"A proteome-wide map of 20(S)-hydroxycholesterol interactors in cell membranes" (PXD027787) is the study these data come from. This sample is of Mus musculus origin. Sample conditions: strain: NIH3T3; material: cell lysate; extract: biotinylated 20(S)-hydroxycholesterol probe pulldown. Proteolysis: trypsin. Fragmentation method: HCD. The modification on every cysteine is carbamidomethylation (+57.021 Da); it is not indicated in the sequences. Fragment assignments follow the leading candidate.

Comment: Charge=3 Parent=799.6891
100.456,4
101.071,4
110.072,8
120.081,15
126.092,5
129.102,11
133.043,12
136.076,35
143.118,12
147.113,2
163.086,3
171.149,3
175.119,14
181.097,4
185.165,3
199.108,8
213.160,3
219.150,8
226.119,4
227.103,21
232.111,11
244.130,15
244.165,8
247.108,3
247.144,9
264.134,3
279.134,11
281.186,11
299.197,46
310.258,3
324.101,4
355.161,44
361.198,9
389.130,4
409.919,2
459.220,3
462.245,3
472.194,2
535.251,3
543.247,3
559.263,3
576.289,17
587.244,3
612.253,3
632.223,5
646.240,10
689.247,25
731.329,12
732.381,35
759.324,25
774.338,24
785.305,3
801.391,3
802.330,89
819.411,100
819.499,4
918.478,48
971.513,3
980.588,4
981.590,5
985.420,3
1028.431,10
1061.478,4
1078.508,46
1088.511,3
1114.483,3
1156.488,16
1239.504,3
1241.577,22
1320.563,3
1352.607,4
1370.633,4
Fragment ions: 175.119 [y1 +R], 361.198 [y2 +W], 462.245 [y3 +T], 576.289 [y4 +N], 732.381 [y6 +GV], 819.411 [y7 +S], 918.478 [y8 +V], 1078.508 [y9 +C], 1241.577 [y10 +Y], 472.194 [b4], 632.223 [b5 +C], 689.247 [b6 +G], 802.330 [b7 +I], 1028.431 [b9 +PE], 1156.488 [b10 +Q], 559.263 [y4-17], 1061.478 [y9-17], 1352.607 [y11-17], 163.086 [a1], 774.338 [a7], 199.108 [int. PE-28], 226.119 [int. VSG-18], 227.103 [int. PE], 244.130 [int. VSG], 324.101 [int. YC], 355.161 [int. PEQ], 101.071 [imm Q], 110.072 [imm H], 120.081 [imm F], 133.043 [imm C(cam)], 136.076 [imm Y]
Candidate: (carb)-FGSHCGIPEQYCVSGVNTWR
Confidence: 75%
Close rivals: none in contention